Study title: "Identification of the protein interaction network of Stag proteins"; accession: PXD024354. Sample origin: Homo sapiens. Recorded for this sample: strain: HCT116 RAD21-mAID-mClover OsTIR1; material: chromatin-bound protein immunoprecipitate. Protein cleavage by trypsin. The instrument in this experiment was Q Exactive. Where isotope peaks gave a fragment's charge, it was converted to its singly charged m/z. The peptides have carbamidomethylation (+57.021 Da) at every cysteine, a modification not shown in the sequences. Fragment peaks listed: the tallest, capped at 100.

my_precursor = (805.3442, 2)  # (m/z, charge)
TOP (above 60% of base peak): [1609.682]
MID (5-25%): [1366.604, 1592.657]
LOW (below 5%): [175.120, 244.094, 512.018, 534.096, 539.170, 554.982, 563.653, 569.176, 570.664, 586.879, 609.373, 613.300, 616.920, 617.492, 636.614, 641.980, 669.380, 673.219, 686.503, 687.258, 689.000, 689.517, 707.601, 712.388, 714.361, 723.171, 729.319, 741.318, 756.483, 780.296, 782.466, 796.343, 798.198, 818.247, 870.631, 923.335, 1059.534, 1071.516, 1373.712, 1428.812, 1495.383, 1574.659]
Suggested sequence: NEGSESAPEGQAQQR plus a sodium ion in place of a proton (+21.982 Da), site not determined
Confidence: tentative
Ions assigned:
m/z 175.120: y_1
m/z 244.094: b_2
m/z 539.170: b_5
m/z 613.300: y_5-NH3
m/z 796.343: prec-H2O^2
m/z 923.335: b_9
m/z 1071.516: y_10
m/z 1366.604: y_13
m/z 1609.682: prec